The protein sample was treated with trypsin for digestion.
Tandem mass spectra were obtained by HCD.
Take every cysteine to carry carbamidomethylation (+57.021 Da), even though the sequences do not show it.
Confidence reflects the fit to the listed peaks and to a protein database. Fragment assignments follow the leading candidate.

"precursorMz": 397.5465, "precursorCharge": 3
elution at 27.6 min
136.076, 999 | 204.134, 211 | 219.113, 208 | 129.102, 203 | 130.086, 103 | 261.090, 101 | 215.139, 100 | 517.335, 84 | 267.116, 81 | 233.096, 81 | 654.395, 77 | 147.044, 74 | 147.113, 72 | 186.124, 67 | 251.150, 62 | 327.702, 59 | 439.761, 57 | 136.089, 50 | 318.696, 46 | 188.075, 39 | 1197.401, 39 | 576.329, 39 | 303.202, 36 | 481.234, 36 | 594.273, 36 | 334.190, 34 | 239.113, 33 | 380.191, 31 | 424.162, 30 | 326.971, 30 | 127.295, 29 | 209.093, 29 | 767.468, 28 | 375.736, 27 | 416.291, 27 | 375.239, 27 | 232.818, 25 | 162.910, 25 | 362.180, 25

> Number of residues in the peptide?
10 residues.

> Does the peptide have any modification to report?
The answer is no.

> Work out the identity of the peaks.
* 147.113 = y(1) +K
* 204.134 = y(2) +G
* 303.202 = y(3) +V
* 416.291 = y(4) +L
* 517.335 = y(5) +T
* 654.395 = y(6) +H
* 327.702 = y(6)++
* 767.468 = y(7) +I
* 129.102 = y(1)-H2O
* 130.086 = y(1)-NH3
* 186.124 = y(2)-H2O
* 318.696 = y(6)-H2O++
* 375.239 = y(7)-H2O++
* 439.761 = y(8)-H2O++
* 267.116 = a(2)
* 215.139 = int(TL)
* 233.096 = int(ME-CO)
* 239.113 = int(HT)
* 251.150 = int(IH)
* 261.090 = int(ME)
* 362.180 = int(EIH-H2O)
* 380.191 = int(EIH)
* 136.076 = imm. Y

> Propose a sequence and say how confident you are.
1) YMEIHTLVGK (very strong, 99%)

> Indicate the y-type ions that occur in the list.
y1, y2, y3, y4, y5, y6 and y7.